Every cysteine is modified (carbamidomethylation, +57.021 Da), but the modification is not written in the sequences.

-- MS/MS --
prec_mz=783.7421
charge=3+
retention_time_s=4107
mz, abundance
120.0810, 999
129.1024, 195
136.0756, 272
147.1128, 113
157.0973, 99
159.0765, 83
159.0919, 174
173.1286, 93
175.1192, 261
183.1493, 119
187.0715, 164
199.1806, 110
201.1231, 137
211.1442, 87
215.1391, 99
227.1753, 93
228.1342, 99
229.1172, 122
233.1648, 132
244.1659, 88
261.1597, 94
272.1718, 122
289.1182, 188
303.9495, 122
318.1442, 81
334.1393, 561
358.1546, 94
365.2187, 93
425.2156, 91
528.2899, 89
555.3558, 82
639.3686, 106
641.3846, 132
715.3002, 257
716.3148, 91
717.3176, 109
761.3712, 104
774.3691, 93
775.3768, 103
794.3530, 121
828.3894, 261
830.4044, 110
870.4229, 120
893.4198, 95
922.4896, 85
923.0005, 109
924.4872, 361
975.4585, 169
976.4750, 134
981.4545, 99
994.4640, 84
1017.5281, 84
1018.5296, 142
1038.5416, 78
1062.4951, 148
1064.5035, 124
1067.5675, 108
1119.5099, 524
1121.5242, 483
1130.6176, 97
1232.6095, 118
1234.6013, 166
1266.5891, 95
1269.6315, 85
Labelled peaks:
* 175.1192 = y1
* 272.1718 = y2
* 528.2899 = y4
* 641.3846 = y5
* 1067.5675 = y9
* 1269.6315 = y11
* 922.4896 = y17²⁺
* 870.4229 = b8
* 159.0919 = W immonium
Possible identities:
* TMWSPPGIPLDSPTEVLQQPR (confidence 0.90)
Chemical formula: C105H165N27O32S | Monoisotopic mass: 2348.1835 Da | Share of listed intensity explained: 12% | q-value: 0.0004 | Source protein: Cell adhesion molecule-related/down-regulated by oncogenes (CDON, Q4KMG0) | Residues the ladder does not order: T1-S4, P5-I8, P9-L10, D11-S12, P13-V16
Probably co-isolated: DAFLGSFLYEYSR [z=2] - b2 187.0715, b3 334.1393, y3 425.2156, y5 717.3176, y6 830.4044, y8 1064.5035, y9 1121.5242

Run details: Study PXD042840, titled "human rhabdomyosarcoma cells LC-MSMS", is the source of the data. Sampled organism(s): Homo sapiens. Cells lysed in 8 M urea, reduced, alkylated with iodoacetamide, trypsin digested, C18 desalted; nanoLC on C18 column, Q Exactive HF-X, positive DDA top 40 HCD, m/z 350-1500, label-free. Recorded for this sample: strain: RD cell line; EV-A71 strain H; material: cells; medium: DMEM with 2% FBS; treatment: EV-A71 infection + Pien Tze Huang; dose: 20 µg/mL Pien Tze Huang; MOI 0.01; time: 24 h. Proteins were cut into peptides with trypsin. The fragmentation method was HCD.